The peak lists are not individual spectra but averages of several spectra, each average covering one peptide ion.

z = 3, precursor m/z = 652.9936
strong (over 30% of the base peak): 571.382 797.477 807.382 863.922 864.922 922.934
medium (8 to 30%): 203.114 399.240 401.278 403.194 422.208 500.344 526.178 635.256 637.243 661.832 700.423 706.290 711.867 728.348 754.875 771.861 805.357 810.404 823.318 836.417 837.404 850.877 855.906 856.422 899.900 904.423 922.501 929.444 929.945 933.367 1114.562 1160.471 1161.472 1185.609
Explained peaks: 399.240 = y7^2, 401.278 = y3, 422.208 = b8^2, 500.344 = y4, 571.382 = y5, 661.832 = y12^2, 700.423 = y6, 754.875 = y14^2, 797.477 = y7, 836.417 = y15^2, 855.906 = y16-18^2, 856.422 = y16-17^2, 864.922 = y16^2, 1114.562 = y10, 1160.471 = b11, 1161.472 = b11 isotope, 1185.609 = y11
First choice: LDGYSVHADSDPEAVLLR
P(correct): 99%
Modified residues: none
Theoretical neutral mass: 1955.9589 Da
Cleavages seen: 11 of 17
Order not shown by the fragments: L1-D2, S5-V6, D9-D11, L16-R18

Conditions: The sample was taken from Zea mays. Fragmentation | CID.